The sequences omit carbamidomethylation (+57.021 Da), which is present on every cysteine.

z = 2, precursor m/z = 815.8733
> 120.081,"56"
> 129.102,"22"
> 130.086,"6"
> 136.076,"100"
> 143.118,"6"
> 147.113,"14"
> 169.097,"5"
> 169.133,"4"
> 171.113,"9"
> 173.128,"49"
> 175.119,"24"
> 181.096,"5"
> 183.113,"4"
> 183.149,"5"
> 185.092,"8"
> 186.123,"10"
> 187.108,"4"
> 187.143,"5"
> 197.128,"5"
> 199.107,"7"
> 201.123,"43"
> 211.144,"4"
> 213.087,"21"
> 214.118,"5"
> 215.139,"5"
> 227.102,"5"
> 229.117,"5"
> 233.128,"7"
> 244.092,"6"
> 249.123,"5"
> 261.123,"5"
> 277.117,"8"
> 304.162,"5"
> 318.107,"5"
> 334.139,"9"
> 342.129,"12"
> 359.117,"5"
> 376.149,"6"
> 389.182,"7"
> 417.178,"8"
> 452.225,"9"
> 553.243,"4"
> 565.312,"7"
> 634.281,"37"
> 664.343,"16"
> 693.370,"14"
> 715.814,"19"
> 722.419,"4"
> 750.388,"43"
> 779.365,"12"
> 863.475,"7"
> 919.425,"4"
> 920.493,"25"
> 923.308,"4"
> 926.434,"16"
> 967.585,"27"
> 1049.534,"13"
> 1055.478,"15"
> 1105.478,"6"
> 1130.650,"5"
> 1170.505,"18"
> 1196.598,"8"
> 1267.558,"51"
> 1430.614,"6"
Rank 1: SIYPDEFDNFVER
Match confidence: firm
Modified residues: none | Elemental formula: C74H103N17O25 | Theoretical neutral mass: 1629.7311 Da | Error: +0.6 ppm | Intensity explained: 61% | Backbone bonds with an ion: 9 of 12 | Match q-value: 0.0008 | Protein match: 1,3-beta-glucan synthase (Esi_0193_0029, D7FPK0) | Residues: 1060-1072 | Organism: Ectocarpus siliculosus | Measured neutral mass: 1629.732 Da
Identified fragments:
m/z 120.081: immonium F
m/z 136.076: immonium Y
m/z 173.128: a2
m/z 175.119: y1
m/z 183.113: b2-H2O
m/z 185.092: internal PD-CO
m/z 201.123: b2
m/z 213.087: internal PD
m/z 229.117: internal VE
m/z 233.128: internal YP-CO
m/z 249.123: internal EF-CO
m/z 261.123: internal YP
m/z 277.117: internal EF
m/z 304.162: y2
m/z 342.129: internal PDE
m/z 376.149: internal YPD
m/z 634.281: y10(2+)
m/z 664.343: y5
m/z 715.814: y11(2+)
m/z 779.365: y6
m/z 926.434: y7
m/z 1055.478: y8
m/z 1170.505: y9
m/z 1267.558: y10
m/z 1430.614: y11

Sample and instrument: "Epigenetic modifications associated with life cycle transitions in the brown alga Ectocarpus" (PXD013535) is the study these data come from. The sample was prepared from Ectocarpus siliculosus. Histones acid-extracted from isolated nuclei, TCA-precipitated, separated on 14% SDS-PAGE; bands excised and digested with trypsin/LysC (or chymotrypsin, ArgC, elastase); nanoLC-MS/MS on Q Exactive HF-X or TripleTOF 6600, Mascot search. Digested with trypsin. The spectra come from Q Exactive HF-X, and fragmentation was by HCD.